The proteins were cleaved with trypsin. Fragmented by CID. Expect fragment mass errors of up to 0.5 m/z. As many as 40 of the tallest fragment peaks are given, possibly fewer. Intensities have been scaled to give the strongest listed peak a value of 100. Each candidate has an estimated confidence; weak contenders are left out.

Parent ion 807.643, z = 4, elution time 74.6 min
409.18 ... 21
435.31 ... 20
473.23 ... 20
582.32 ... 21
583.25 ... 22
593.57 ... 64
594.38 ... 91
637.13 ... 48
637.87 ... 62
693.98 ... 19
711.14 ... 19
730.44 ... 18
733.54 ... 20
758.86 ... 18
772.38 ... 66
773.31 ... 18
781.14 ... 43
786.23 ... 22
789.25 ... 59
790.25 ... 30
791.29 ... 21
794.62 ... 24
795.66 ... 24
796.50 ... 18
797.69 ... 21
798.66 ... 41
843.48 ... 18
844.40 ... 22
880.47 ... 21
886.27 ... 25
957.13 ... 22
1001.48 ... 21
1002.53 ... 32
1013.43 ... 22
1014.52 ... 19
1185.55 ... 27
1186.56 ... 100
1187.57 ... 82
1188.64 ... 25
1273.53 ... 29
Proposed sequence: LDDHFPLVIWQTGSGTQSNMNANEVIANR
Est. probability: 0.60
Neutral mass: 3226.543 Da
Assigned peaks:
y4+: 473.23
b12++: 733.54
y14++: 781.14
y16-H2O++: 844.40
y8+: 886.27